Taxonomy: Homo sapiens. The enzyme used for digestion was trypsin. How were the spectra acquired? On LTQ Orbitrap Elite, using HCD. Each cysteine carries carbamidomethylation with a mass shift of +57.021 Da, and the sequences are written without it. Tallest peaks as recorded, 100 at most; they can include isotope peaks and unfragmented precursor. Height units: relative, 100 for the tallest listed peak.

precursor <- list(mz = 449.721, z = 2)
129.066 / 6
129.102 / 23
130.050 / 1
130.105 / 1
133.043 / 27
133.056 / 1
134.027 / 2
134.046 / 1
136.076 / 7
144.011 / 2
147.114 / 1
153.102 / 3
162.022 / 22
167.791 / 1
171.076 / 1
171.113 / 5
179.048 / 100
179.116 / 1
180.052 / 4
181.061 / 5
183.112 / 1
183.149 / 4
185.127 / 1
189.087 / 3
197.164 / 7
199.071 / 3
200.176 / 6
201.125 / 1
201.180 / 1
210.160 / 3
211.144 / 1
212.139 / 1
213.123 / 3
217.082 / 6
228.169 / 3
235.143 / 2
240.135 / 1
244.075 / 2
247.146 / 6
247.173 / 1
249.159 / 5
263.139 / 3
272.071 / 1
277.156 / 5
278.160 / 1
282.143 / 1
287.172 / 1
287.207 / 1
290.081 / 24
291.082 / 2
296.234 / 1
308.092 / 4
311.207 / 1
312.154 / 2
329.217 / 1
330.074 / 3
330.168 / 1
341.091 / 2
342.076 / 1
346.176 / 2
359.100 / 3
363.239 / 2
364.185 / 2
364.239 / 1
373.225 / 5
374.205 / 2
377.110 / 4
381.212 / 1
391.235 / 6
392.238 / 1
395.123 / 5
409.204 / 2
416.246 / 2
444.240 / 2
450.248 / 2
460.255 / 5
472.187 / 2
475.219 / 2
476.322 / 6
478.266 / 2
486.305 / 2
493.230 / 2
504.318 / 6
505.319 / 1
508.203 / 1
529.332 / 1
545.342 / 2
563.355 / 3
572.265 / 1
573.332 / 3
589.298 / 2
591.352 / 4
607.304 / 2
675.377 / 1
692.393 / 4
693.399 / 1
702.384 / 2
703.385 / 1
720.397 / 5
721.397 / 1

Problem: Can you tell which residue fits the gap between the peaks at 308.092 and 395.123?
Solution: Observed difference: 87.031. Matching residue: serine (S). Residue mass: 87.032.

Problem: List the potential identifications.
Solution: KVYLSEC
Match confidence: 98%

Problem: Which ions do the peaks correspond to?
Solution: imm C(cam) (133.04), imm C(cam) 13C (134.05), imm Y (136.08), y1 (179.05), y1 13C (180.05), int(LS-H2O) (183.11), int(SE-CO) (189.09), int(SE-H2O) (199.07), a2 (200.18), int(LS) (201.13), a2 13C (201.18), b2-H2O (210.16), b2-NH3 (211.14), int(SE) (217.08), b2 (228.17), int(VY-CO) (235.14), int(YL-CO) (249.16), int(VY) (263.14), int(YL) (277.16), int(YL) 13C (278.16), b5-H2O^2+ (287.17), y2-H2O (290.08), y2-H2O 13C (291.08), y2 (308.09), int(LSE-H2O) (312.15), int(LSE) (330.17), int(YLS-H2O) (346.18), a3 (363.24), int(YLS) (364.19), b3-H2O (373.23), b3-NH3 (374.21), y3-H2O (377.11), b3 (391.24), b3 13C (392.24), y3 (395.12), a4 (476.32), b4-H2O (486.31), int(YLSE) (493.23), b4 (504.32), b4 13C (505.32), y4 (508.20), a5 (563.36), b5-H2O (573.33), b5 (591.35), b6-H2O (702.38), b6-H2O 13C (703.39), b6 (720.40), b6 13C (721.40)

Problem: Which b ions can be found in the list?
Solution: b2, b3, b4, b5 and b6.

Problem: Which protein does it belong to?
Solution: Plasminogen (PLG, P00747), residues 97 to 103.